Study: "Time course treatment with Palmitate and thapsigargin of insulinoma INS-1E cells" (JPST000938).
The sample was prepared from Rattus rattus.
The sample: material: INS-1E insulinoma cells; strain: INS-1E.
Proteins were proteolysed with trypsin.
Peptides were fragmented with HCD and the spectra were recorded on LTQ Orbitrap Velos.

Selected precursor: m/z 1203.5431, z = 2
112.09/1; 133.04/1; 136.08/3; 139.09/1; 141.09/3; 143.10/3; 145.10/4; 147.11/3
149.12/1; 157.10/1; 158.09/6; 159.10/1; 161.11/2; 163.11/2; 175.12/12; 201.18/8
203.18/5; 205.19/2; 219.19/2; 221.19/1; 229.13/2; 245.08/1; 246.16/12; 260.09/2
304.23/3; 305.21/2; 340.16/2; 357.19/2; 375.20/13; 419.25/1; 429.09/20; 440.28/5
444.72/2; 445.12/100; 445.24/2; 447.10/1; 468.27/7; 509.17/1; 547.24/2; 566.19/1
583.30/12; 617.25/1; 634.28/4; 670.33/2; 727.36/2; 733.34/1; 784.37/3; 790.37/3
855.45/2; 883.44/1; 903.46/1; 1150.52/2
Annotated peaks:
175.12: y1
246.16: y2
375.20: y3
547.24: y5
634.28: y6
733.34: y7
790.37: y8
903.46: y9
1150.52: y11
468.27: b1
583.30: b2
670.33: b3
727.36: b4
784.37: b5
883.44: b6
158.09: y1-NH3
229.13: y2-NH3
357.19: y3-H2O
617.25: y6-NH3
440.28: a1
855.45: a6
260.09: internal DSG
112.09: imm(R-NH3)
133.04: imm(C(cam))
136.08: imm(Y)
305.21: whole tag
Top candidate: [iTRAQ8plex]-YDSGGVSNGDC[Carbamidomethyl]SLGVSGDEAR
Match confidence: confident, 99%
Monoisotopic mass: 2405.0708 Da | Matched intensity: 37% | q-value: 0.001 | From protein: Phosphoinositide phospholipase C (Plcl2, F1M324) | Neutral mass: 2405.072 Da